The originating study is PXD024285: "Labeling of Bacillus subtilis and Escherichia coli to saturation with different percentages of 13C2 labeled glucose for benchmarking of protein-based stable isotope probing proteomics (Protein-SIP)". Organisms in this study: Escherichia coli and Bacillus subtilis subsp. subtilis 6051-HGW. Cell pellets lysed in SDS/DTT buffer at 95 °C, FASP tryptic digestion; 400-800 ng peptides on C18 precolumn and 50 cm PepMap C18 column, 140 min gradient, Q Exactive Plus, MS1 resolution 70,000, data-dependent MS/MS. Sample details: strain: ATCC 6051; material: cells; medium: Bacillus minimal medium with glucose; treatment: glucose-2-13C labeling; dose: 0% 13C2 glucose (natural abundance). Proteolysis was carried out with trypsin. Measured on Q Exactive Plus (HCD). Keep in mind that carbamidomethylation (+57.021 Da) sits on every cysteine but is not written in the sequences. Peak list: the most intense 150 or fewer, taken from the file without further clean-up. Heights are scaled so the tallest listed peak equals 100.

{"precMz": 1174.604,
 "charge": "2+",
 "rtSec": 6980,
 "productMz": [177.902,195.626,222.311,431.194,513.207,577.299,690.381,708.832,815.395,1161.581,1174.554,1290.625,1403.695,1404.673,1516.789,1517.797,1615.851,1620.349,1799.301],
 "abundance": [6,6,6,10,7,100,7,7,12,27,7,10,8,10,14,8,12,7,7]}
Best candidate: ANFGTELVILEGGDEILPGFEK - probable
Modifications: none
Intensity explained: 77%
Bond coverage: 7 of 21
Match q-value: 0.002
From protein: Dihydrolipoyl dehydrogenase (pdhD, P21880)
Order taken from the database: A1-L7, G12-I16, P18-K22
Ion assignments: 431.19 internal PGFE, 577.30 y5, 690.38 y6, 815.40 b8-NH3, 1161.58 y11, 1290.63 y12, 1403.70 y13, 1516.79 y14, 1517.80 y14 isotope, 1615.85 y15